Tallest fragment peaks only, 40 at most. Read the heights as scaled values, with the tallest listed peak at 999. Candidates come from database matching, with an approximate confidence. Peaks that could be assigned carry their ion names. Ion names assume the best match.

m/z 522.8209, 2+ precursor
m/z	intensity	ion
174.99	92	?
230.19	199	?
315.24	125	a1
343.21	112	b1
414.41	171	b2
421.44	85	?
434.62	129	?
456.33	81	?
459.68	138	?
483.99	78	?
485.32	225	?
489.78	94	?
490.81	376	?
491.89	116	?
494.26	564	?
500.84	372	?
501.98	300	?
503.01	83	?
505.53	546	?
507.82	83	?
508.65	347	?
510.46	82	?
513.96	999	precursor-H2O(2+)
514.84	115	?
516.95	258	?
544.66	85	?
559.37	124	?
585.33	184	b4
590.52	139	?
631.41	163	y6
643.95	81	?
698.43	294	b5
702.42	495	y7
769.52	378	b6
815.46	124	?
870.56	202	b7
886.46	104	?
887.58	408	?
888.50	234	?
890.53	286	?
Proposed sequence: [+229.1629]-IANGIATR, probability 99%
Modified residues: a TMT 6/10/11-plex tag on the N-terminus
Precursor error: -1.7 ppm
Backbone bonds with an ion: 6 of 7
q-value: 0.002

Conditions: Material from Homo sapiens was analysed. Recorded for this sample: fraction: 2. For digestion, trypsin was used. Fragmentation: CID; instrument: Orbitrap Fusion Lumos. Low-resolution MS/MS; allow 0.5 m/z on fragment masses.